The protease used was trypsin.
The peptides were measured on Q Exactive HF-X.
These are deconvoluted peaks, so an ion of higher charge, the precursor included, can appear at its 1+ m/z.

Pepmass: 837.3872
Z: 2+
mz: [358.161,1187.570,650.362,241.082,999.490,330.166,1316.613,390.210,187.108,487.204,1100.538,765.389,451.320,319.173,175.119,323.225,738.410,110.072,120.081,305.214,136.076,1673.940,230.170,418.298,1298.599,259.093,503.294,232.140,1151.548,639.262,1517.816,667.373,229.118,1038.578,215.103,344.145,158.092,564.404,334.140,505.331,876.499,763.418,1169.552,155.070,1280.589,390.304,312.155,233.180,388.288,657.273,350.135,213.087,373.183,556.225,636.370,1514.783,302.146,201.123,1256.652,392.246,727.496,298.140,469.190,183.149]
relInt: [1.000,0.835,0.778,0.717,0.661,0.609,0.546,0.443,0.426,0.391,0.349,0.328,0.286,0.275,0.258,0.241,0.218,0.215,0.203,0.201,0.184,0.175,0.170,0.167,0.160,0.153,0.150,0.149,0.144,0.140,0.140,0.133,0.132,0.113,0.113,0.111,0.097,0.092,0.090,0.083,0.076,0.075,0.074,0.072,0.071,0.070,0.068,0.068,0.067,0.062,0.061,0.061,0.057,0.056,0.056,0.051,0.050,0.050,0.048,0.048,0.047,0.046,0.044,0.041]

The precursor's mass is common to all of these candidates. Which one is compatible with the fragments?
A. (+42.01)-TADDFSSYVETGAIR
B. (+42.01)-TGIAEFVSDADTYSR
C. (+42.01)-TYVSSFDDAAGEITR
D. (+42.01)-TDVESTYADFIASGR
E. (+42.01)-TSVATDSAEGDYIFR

Chosen: D ((+42.01)-TDVESTYADFIASGR). Match counts for b and y ions: 2 for A, 1 for B, 1 for C, 14 for D and 2 for E.

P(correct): 99%
Ion assignments:
358.161  b3
1187.570  y11
650.362  y6
241.082  b2-H2O
999.490  y9
330.166  a3
1316.613  y12
390.210  y4
187.108  int. DV-CO
487.204  b4
1100.538  y10
765.389  y7
319.173  y3
175.119  y1
120.081  immonium F
136.076  immonium Y
1298.599  y12-H2O
259.093  b2
503.294  y5
232.140  y2
229.118  int. VE
215.103  int. DV
344.145  int. DVE
158.092  y1-NH3
334.140  int. ADF
1169.552  y11-H2O
657.273  b6-H2O
350.135  int. YAD
373.183  y4-NH3
556.225  b5-H2O
302.146  y3-NH3
201.123  int. VE-CO
469.190  b4-H2O